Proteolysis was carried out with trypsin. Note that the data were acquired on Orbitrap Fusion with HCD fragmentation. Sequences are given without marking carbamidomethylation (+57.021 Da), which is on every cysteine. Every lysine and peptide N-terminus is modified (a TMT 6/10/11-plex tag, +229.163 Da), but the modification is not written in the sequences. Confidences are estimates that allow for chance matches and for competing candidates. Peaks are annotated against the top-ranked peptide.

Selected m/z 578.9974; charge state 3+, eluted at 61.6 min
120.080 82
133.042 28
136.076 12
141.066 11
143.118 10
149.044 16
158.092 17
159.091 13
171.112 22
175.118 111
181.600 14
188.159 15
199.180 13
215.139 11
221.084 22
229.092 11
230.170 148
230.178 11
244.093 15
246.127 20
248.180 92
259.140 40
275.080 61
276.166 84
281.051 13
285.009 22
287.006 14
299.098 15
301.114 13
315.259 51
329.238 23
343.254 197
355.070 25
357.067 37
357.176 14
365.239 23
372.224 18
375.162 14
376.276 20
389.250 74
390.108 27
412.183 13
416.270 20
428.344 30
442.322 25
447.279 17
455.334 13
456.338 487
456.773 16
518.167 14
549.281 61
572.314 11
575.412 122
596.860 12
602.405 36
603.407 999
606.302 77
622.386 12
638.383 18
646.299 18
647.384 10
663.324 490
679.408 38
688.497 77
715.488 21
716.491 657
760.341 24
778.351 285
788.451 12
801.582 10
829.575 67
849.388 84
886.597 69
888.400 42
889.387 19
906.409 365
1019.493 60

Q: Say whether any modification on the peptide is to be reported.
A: No.

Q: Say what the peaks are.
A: 175.118 -> y1 +R, 276.166 -> y2 +T, 389.250 -> y3 +I, 549.281 -> y4 +C, 606.302 -> y5 +G, 663.324 -> y6 +G, 778.351 -> y7 +D, 849.388 -> y8 +A, 906.409 -> y9 +G, 1019.493 -> y10 +L, 343.254 -> b1 +L, 456.338 -> b2 +L, 603.407 -> b3 +F, 716.491 -> b4 +L, 829.575 -> b5 +L, 886.597 -> b6 +G, 158.092 -> y1-NH3, 259.140 -> y2-NH3, 372.224 -> y3-NH3, 646.299 -> y6-NH3, 760.341 -> y7-H2O, 888.400 -> y9-H2O, 889.387 -> y9-NH3, 315.259 -> a1, 428.344 -> a2, 575.412 -> a3, 688.497 -> a4, 801.582 -> a5, 143.118 -> int LG-CO, 171.112 -> int LG, 215.139 -> int IT, 244.093 -> int GAD, 275.080 -> int GGC, 301.114 -> int GADG, 357.176 -> int LGAD, 390.108 -> int DGGC, 120.080 -> imm. F, 133.042 -> imm. C(cam), 230.170 -> cleaved tag

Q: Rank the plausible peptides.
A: LLFLLGADGGCITR
Probability correct: 99%
Next best: n/a

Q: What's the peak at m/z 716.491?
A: The ion observed at m/z 716.491 is b4. It represents the first 4 residues (LLFL), charge 1+.

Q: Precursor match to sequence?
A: Referenced to the computed m/z of 578.9973, the error is +0.1 ppm.